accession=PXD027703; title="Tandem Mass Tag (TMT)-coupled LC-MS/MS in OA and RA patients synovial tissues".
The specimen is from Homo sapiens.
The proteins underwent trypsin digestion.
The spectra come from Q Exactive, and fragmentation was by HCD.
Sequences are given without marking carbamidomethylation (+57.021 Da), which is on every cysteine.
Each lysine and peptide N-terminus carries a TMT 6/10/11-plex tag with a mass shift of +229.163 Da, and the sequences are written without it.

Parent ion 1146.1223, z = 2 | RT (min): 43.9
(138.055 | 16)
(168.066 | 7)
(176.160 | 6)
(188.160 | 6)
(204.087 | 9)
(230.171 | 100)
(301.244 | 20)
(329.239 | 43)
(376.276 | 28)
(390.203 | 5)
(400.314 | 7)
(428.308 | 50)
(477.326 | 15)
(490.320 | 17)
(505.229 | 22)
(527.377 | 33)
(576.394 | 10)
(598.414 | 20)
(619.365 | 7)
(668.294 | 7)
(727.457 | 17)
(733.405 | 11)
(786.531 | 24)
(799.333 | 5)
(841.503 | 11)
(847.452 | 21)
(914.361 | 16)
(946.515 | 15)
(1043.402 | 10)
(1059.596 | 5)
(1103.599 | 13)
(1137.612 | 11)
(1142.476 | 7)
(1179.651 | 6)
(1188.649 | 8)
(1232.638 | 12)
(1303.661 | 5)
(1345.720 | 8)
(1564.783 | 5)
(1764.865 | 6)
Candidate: VVVAENFDEIVNNENK
Certainty: 0.99
Elemental formula: C95[13C]8H165N23[15N]2O33
Calculated monoisotopic mass: 2290.2211 Da
Precursor error: +3.9 ppm
Backbone bonds with an ion: 15 of 15
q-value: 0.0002
From protein: Protein disulfide-isomerase A3 (PDIA3, P30101)
Order taken from the database: none
Fragment assignments: cleaved tag = 230.17 | a1 = 301.24 | b1 = 329.24 | y1 = 376.28 | a2 = 400.31 | b2 = 428.31 | y2 = 490.32 | int(FDEI) = 505.23 | b3 = 527.38 | b4 = 598.41 | y3 = 619.37 | b5 = 727.46 | y4 = 733.41 | b6 = 841.50 | y5 = 847.45 | y6 = 946.52 | y7 = 1059.60 | b8 = 1103.60 | prec-NH3 2+ = 1137.61 | y8 = 1188.65 | b9 = 1232.64 | y9 = 1303.66 | b10 = 1345.72 | y11 = 1564.78 | y13 = 1764.87